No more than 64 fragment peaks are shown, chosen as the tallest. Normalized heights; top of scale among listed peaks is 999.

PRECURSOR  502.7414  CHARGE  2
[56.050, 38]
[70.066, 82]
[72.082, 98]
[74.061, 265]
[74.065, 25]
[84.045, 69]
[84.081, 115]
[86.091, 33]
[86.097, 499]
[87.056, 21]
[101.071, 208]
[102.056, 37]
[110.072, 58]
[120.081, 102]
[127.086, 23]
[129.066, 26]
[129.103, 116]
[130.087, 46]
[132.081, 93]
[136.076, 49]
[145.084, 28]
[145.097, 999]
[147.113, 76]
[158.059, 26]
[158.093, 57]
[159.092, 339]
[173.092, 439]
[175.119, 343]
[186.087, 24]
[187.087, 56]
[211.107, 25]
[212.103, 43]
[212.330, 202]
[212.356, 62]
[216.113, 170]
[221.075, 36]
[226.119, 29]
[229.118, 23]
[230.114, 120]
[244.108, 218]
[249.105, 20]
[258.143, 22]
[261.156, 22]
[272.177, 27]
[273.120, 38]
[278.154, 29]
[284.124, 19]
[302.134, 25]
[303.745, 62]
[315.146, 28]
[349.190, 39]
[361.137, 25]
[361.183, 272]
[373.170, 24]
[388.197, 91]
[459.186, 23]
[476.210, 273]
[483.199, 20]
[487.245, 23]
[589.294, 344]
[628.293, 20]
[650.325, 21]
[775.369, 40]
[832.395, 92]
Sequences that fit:
1. TAGWIDADR	99%
Modifications: none; Bonds covered: 6 of 8; Observed mass: 1003.468 Da; Order taken from the database: T1-A2, A7-D8
Ions assigned:
ion	m/z
a1+	74.061
immonium L/I	86.097
AG-CO internal	101.071
AG internal	129.066
a2+	145.097
y1-NH3+	158.093
immonium W	159.092
b2+	173.092
y1+	175.119
b3-H2O+	212.103
GW-CO internal	216.113
ID internal	229.118
b3+	230.114
GW internal	244.108
y2-NH3+	273.120
AGW internal	315.146
y3+	361.183
y4-NH3+	459.186
y4+	476.210
y5+	589.294
y6+	775.369
y7+	832.395

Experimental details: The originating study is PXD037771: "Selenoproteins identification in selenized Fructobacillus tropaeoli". The biological material was derived from Fructobacillus tropaeoli. The proteins underwent trypsin digestion. Spectra were recorded on Q Exactive HF using HCD fragmentation.